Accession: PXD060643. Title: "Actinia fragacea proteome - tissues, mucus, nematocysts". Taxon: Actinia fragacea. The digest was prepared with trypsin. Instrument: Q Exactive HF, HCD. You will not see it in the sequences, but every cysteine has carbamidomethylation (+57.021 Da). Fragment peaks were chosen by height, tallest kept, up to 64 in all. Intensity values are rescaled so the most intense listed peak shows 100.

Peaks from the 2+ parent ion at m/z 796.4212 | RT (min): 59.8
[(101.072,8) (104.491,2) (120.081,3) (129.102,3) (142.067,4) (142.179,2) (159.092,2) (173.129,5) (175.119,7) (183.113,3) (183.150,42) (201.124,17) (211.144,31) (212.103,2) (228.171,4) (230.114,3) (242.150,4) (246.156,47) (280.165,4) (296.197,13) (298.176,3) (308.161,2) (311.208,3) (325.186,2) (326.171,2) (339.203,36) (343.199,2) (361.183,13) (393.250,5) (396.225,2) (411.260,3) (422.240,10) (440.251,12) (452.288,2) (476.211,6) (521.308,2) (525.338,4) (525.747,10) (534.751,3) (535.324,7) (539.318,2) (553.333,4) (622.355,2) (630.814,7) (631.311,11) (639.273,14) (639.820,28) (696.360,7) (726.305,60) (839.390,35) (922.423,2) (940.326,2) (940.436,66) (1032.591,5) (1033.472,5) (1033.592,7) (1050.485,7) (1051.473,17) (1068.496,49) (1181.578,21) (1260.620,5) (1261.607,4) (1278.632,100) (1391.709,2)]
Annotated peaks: {"y1": 175.119, "y2": 246.156, "y3": 361.183, "y4": 476.211, "y5": 639.273, "y6": 726.305, "y7": 839.390, "y8": 940.436, "y9": 1068.496, "y9++": 534.751, "y10": 1181.578, "y11": 1278.632, "y11++": 639.820, "y12": 1391.709, "y12++": 696.360, "b2": 201.124, "b4": 411.260, "y8-H2O": 922.423, "y9-H2O": 1050.485, "y9-NH3": 1051.473, "y9-H2O++": 525.747, "y11-H2O": 1260.620, "y11-NH3": 1261.607, "y11-H2O++": 630.814, "y11-NH3++": 631.311, "b2-H2O": 183.113, "b3-H2O": 296.197, "b4-H2O": 393.250, "a2": 173.129, "internal IP-CO": 183.150, "internal IP": 211.144, "internal QT-H2O": 212.103, "internal QT": 230.114, "internal LQ": 242.150, "internal SIP-H2O": 280.165, "internal SIP": 298.176, "internal LQT-H2O": 325.186, "internal PLQ": 339.203, "internal LQT": 343.199, "internal PLQT": 440.251, "internal IPLQ": 452.288, "internal PLQTI": 553.333, "Imm-Q": 101.072}
Putative peptide: LSIPLQTISYDDAR
P(correct): 99%
Close rivals: n/a
Chemical formula: C70H114N18O24
Precursor mass error: +1.6 ppm
Share of listed intensity explained: 90%
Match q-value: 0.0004
Source protein: Aminopeptidase NAALADL1-like (LOC116297040, A0A6P8HXE0)
Termini: one end was not made by the enzyme
Stretches of unproven order: L1-S2